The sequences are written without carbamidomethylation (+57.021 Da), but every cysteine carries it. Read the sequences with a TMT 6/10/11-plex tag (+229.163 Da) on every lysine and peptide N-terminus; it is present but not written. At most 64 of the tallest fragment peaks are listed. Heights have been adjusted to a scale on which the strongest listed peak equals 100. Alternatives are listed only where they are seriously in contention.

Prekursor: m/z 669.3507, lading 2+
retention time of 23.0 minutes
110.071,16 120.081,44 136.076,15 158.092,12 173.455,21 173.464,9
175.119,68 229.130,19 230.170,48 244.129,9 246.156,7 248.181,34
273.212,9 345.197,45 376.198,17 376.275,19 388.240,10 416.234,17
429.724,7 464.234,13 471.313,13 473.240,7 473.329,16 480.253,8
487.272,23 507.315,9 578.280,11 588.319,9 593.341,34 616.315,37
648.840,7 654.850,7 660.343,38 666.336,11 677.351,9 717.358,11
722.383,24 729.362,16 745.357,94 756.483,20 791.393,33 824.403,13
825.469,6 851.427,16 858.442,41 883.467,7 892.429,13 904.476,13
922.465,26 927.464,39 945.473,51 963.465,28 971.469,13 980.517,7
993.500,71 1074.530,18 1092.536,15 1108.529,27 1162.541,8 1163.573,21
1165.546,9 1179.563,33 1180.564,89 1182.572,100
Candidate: DAAEELSFAR (very strong)
Formula: C55[13C]4H93N14[15N]O20
Monoisotopic mass: 1336.6826 Da
Matched intensity: 56%
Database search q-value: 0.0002
Organism: Homo sapiens
Order not shown by the fragments: none
Ion assignments:
b5: 745.357
y9: 993.500
y1: 175.119
b7: 945.473
intact tag: 230.170
b1: 345.197
imm(F): 120.081
b6: 858.442
b7-18: 927.464
prec-18^2: 660.343
b4: 616.315
y5: 593.341
y8: 922.465
y6: 722.383
b3: 487.272
b9: 1163.573
y2-17: 229.130
b8-18: 1074.530
y3-17: 376.198
b2: 416.234
y7: 851.427
b8: 1092.536
y1-17: 158.092
a5: 717.358
a2: 388.240
a4: 588.319
y4: 480.253
y2: 246.156

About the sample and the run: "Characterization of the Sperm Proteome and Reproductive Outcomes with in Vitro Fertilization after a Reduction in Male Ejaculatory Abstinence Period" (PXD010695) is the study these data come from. The origin of the sample is Homo sapiens. Sample conditions: material: sperm from semen; clinical group: normal. Digested with trypsin. Precursors were fragmented using HCD; instrument: Orbitrap Fusion.